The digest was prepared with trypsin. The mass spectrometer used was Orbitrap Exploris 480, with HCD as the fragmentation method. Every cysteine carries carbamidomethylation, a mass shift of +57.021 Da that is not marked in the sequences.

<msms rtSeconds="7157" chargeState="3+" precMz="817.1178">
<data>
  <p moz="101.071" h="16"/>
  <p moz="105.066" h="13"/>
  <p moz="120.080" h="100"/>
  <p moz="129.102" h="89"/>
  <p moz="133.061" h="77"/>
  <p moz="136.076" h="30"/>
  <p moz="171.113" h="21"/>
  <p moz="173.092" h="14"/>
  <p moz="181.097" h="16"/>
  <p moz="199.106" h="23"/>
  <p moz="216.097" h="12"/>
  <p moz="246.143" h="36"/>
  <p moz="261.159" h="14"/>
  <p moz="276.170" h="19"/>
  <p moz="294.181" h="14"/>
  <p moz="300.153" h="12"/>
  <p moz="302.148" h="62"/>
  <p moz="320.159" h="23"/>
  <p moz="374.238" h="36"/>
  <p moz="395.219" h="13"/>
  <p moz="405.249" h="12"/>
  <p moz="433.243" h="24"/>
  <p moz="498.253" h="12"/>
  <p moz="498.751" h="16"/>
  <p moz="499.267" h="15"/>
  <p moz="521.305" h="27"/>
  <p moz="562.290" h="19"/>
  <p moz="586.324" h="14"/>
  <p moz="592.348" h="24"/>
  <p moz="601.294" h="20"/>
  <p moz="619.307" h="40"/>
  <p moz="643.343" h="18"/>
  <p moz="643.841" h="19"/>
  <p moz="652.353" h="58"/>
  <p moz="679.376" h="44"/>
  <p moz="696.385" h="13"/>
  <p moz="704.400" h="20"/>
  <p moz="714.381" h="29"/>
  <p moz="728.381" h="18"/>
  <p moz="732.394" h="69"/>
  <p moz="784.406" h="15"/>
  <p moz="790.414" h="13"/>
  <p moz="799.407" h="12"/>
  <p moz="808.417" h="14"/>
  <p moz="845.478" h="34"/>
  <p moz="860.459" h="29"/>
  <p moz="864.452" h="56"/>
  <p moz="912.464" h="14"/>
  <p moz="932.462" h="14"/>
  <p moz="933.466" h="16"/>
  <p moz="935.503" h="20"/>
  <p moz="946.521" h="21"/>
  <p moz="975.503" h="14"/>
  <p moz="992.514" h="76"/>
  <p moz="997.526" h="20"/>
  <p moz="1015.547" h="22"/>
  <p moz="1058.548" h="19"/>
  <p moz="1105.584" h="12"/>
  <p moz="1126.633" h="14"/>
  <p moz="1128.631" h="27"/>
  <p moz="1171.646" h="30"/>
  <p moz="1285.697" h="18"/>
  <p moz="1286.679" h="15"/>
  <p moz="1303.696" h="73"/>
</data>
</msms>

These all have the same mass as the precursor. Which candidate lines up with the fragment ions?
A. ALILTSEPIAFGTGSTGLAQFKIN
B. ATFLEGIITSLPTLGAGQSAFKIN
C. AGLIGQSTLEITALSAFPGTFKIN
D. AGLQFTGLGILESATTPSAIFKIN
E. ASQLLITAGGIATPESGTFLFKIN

Select B (ATFLEGIITSLPTLGAGQSAFKIN). Count of matched b and y ions: 5 for A, 21 for B, 7 for C, 5 for D and 6 for E.

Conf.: 0.99
Annotation:
y1 133.061
y2 246.143
y3 374.238
y4 521.305
y4²⁺ 261.159
y5 592.348
y6 679.376
y8 864.452
y9 935.503
y10 992.514
y11 1105.584
y13 1303.696
y13²⁺ 652.353
b2 173.092
b3 320.159
b4 433.243
b5 562.290
b6 619.307
b7 732.394
b8 845.478
b9 946.521
y7-NH3 790.414
y7-H2O²⁺ 395.219
y13-H2O 1285.697
y13-NH3 1286.679
y13-H2O²⁺ 643.343
y13-NH3²⁺ 643.841
b3-H2O 302.148
b6-H2O 601.294
b7-H2O 714.381
b10-H2O 1015.547
b11-H2O 1128.631
a4 405.249
a7 704.400
int GI 171.113
int PT-H2O 181.097
int PT 199.106
int QS 216.097
int FK 276.170
int LEG 300.153
imm. Q 101.071
imm. F 120.080